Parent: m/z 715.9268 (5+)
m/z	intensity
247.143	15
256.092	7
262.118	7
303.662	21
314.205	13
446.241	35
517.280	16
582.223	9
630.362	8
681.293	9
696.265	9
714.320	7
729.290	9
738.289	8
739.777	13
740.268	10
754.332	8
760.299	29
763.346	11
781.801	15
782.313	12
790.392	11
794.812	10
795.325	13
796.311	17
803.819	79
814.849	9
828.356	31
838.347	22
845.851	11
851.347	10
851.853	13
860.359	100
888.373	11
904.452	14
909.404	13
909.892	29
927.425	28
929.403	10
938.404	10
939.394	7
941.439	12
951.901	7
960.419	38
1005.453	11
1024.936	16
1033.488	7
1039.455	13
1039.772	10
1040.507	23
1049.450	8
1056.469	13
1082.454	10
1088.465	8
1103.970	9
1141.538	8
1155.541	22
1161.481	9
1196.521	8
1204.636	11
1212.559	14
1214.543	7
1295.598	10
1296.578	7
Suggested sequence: no peptide assigned
Measured neutral mass: 3574.598 Da

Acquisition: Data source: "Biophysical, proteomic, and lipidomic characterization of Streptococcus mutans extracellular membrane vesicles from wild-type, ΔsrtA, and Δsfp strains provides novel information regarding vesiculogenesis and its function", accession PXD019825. This one is from Streptococcus mutans serotype C. Digested with trypsin. Data acquired on Q Exactive HF.